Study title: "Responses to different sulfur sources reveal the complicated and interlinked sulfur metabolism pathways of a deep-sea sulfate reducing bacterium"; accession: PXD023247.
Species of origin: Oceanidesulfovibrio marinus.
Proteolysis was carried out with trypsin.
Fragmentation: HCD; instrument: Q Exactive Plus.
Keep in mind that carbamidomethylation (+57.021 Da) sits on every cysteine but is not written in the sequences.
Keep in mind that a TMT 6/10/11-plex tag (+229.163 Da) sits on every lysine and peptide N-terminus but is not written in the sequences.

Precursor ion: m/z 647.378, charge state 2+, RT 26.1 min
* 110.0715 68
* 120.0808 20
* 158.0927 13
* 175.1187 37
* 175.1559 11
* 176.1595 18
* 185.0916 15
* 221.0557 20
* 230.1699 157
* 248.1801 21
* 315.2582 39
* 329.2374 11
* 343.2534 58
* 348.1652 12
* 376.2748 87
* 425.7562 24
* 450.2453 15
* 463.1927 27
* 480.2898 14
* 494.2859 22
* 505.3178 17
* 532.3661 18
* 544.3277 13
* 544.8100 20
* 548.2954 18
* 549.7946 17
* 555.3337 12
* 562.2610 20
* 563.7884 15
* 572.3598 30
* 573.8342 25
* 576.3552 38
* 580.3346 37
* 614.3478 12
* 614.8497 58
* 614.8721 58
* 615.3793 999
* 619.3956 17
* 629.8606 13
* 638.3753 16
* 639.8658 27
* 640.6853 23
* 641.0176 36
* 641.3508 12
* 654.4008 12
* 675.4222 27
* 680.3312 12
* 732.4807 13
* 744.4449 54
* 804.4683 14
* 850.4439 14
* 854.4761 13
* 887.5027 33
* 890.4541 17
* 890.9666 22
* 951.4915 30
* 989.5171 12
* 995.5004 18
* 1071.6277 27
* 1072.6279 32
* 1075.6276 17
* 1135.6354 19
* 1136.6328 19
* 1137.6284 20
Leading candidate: LM(ox)EVAEK (highly likely, 90%)
PTMs: oxidation on M2
Calculated mass: 1292.7416 Da
Cleavages seen: 6 of 6
From protein: M20 family metallo-hydrolase (E8L03_03515, A0ABX6NDB2)
Location: 203-209
Protein's organism: Oceanidesulfovibrio marinus
Observed mass: 1292.741 Da
Order not shown by the fragments: none
Fragment assignments: 230.1699 (intact tag); 315.2582 (a1); 343.2534 (b1); 376.2748 (y1); 505.3178 (y2); 555.3337 (b3-CH4SO); 576.3552 (y3); 615.3793 (precursor-CH4SO(2+)); 638.3753 (precursor-H2O(2+)); 654.4008 (b4-CH4SO); 675.4222 (y4); 804.4683 (y5); 854.4761 (b6-CH4SO); 887.5027 (y6-CH4SO); 951.4915 (y6)